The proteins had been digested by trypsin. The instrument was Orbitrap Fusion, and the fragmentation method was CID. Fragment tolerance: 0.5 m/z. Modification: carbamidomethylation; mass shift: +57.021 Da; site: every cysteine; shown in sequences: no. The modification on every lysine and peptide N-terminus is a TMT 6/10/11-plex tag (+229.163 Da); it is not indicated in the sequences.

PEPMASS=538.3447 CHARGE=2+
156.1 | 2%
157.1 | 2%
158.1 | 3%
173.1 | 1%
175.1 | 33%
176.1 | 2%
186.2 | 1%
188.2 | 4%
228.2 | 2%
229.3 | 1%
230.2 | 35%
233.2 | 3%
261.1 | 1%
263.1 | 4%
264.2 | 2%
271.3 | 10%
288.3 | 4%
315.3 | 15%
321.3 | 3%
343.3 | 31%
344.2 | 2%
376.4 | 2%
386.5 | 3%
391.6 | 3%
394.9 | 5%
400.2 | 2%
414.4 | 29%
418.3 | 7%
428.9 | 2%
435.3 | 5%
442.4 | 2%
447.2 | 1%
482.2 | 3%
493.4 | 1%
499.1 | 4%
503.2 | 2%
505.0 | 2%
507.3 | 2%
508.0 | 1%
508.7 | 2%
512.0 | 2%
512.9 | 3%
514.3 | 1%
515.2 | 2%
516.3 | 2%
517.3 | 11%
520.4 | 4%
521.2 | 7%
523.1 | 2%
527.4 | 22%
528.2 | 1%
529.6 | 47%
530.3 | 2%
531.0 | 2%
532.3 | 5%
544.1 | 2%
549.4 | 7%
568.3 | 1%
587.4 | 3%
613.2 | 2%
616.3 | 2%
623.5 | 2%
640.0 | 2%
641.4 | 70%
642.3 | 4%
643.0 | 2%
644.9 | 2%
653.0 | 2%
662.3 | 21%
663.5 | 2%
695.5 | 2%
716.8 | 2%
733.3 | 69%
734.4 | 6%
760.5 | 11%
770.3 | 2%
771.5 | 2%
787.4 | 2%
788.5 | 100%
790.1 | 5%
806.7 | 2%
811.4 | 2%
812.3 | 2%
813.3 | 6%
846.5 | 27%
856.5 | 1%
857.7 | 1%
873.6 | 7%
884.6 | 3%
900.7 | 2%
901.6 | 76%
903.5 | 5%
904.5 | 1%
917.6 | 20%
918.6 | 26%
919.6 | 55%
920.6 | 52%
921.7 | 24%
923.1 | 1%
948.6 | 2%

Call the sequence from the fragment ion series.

Precursor m/z 538.3447, charge 2+, neutral mass 1074.675 Da.

Take water plus a proton (19.018) as the start and read the y series from the C-terminus:
y1 175.1: +156.1 = R
y2 288.3: +113.2 = L/I
y3 435.3: +147.0 = F
y4 549.4: +114.1 = N
y5 662.3: +112.9 = L/I
y6 733.3: +71.0 = A
Difference between MH+ and the last y ion: 342.4 = L/I with the terminal +229.16

The b ions, taken from the N-terminus, build up from a proton (1.007):
b1 343.3: +342.3 = L/I with the terminal +229.16
b2 414.4: +71.1 = A
b3 527.4: +113.0 = L/I
b4 641.4: +114.0 = N
b5 788.5: +147.1 = F
b6 901.6: +113.1 = L/I
From the final b ion to the full peptide (MH+, water subtracted): 156.1 = R

The peptide that matches is LALNFLR, with a calculated mass of 1074.675 Da. The masses do not tell L from I, so that choice is not read from the ladders.

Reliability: very strong, 99%
Fragment matches: [(175.1, "y1 +R"), (288.3, "y2 +L"), (435.3, "y3 +F"), (549.4, "y4 +N"), (662.3, "y5 +L"), (733.3, "y6 +A"), (343.3, "b1 +L"), (414.4, "b2 +A"), (527.4, "b3 +L"), (641.4, "b4 +N"), (788.5, "b5 +F"), (901.6, "b6 +L"), (158.1, "y1-NH3"), (271.3, "y2-NH3"), (418.3, "y3-NH3"), (532.3, "y4-NH3"), (884.6, "b6-NH3"), (315.3, "a1"), (760.5, "a5"), (873.6, "a6"), (529.6, "prec-H2O(2+)"), (528.2, "b3 isotope"), (642.3, "b4 isotope"), (734.4, "y6 isotope")]